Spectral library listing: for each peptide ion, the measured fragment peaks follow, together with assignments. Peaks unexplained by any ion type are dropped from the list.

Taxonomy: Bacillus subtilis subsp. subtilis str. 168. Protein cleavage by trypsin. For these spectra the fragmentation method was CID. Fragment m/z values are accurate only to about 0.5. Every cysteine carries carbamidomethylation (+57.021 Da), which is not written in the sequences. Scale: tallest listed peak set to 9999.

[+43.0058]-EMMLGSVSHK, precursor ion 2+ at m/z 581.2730
173.1 <864> = b1,
304.0 <3610> = b2,
371.2 <1221> = y3,
417.2 <453> = b3-H2O,
429.9 <878> = y8²⁺,
435.1 <5190> = b3,
436.2 <480> = b3 13C,
470.2 <792> = y4,
495.4 <4130> = y9²⁺,
548.3 <2093> = b4,
549.3 <643> = b4 13C,
557.3 <2096> = y5,
572.0 <4785> = parent-H2O²⁺,
596.4 <836> = y6-H2O,
605.1 <507> = b5,
614.3 <9999> = y6,
615.3 <1942> = y6 13C,
709.4 <487> = y7-H2O,
727.4 <6650> = y7,
728.4 <1293> = y7 13C,
773.4 <469> = b7-H2O,
858.4 <2927> = y8,
859.5 <749> = y8 13C,
989.6 <1166> = y9,
990.6 <399> = y9 13C,
1015.6 <534> = b9
Probability correct: 0.90